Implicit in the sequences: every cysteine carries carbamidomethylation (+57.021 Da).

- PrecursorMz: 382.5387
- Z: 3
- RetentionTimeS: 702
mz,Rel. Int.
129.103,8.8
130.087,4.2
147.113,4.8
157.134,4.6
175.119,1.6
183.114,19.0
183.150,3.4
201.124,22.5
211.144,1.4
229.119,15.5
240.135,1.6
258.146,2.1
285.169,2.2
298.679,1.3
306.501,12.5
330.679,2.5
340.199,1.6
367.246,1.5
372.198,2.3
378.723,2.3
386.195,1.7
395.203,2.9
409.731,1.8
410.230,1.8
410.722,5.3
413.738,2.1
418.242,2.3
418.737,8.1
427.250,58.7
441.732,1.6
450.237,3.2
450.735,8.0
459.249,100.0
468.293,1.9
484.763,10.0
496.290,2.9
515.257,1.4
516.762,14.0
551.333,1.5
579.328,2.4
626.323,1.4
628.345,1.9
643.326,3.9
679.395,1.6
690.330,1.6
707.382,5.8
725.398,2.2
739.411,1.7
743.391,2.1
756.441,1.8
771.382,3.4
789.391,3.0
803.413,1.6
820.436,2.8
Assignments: y1-H2O at 129.103; y1-NH3 at 130.087; y1 at 147.113; internal PL-CO at 183.150; a2 at 201.124; internal PL at 211.144; b2 at 229.119; y2-NH3 at 258.146; y7^3 at 306.501; internal PLR at 367.246; y6-CH4SO^2 at 378.723; y6^2 at 410.722; y7-CH4SO^2 at 427.250; y7-NH3^2 at 450.735; y7^2 at 459.249; y8-CH4SO^2 at 484.763; internal PLRE at 496.290; y8^2 at 516.762; internal PLREM[Oxidation] at 643.326; y5-NH3 at 690.330; y6-CH4SO at 756.441; internal PLREM[Oxidation]Q at 771.382; y6-NH3 at 803.413; y6 at 820.436
ID: LDPLREM[Oxidation]QK - near certain, 99%
Theoretical neutral mass: 1144.5910 Da; Precursor error: +2.8 ppm; Source protein: Leukocyte receptor cluster member 1 (LENG1, Q96BZ8); Position in protein: 154-162; Residues the ladder does not order: L4-Q8

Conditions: In terms of species, the sample is from Homo sapiens. Protease for the digest: trypsin. Fragmentation by HCD.